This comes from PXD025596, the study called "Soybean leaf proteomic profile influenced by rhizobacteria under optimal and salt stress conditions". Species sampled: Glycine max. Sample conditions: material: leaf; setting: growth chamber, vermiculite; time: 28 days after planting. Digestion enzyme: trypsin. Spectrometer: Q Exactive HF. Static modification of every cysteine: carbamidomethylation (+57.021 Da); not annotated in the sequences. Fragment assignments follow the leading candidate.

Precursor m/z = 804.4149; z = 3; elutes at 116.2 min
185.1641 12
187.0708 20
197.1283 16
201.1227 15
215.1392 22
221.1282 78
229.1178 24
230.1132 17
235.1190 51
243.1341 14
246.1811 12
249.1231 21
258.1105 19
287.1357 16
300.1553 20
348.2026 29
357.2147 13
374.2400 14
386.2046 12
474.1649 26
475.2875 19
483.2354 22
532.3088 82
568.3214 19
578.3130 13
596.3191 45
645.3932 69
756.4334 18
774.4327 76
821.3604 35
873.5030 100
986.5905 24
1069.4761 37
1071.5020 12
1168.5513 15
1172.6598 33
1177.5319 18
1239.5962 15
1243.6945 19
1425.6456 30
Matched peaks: {"246.1811": "y2", "374.2400": "y3", "475.2875": "y4", "532.3088": "y5", "645.3932": "y6", "774.4327": "y7", "873.5030": "y8", "986.5905": "y9", "1172.6598": "y11", "1243.6945": "y12", "249.1231": "b2", "483.2354": "b4", "596.3191": "b5", "1069.4761": "b9", "1168.5513": "b10", "1425.6456": "b13", "357.2147": "y3-17", "578.3130": "b5-18", "221.1282": "a2", "568.3214": "a5", "187.0708": "internal GE", "201.1227": "internal VE-28", "215.1392": "internal EI-28", "229.1178": "internal VE", "230.1132": "internal TQ", "235.1190": "internal PH", "243.1341": "internal EI", "258.1105": "internal AGE", "287.1357": "internal GTQ", "300.1553": "internal GEI", "348.2026": "internal PHI", "386.2046": "internal GTQV", "474.1649": "internal PCTD"}
Suggested sequence: TFPHIPCTDVAGEIVEIGTQVK
Reliability: confident
Not ruled out: none found
Modifications: only the fixed ones
Mass error: +1.1 ppm
Explained intensity: 89%
Bonds covered: 14 of 21
Observed mass: 2410.223 Da
Residues the ladder does not order: T1-F2, P3-H4, P6-D9, G12-E13, V21-K22